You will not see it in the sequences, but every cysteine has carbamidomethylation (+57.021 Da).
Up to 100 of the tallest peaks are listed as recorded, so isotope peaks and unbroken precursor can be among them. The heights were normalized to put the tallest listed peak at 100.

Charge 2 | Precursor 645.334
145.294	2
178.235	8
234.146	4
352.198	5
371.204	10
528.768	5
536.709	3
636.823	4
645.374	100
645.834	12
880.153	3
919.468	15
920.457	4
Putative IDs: unassigned
Measured neutral mass: 1288.653 Da

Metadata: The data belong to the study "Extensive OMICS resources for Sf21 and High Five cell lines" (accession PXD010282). The study's record names Spodoptera frugiperda and Trichoplusia ni. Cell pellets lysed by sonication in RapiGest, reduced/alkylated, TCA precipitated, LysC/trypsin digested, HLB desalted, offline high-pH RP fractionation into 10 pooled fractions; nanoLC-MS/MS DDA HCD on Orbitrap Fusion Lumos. Conditions of this sample: strain: High Five; material: cells; extract: tryptic peptides, high pH reversed-phase prefractionated; method: MaxQuant Andromeda peak list, HCD FTMS. Digestion: trypsin. Peaks come from MaxQuant's processed lists, in which most multiply charged fragments are given as 1+.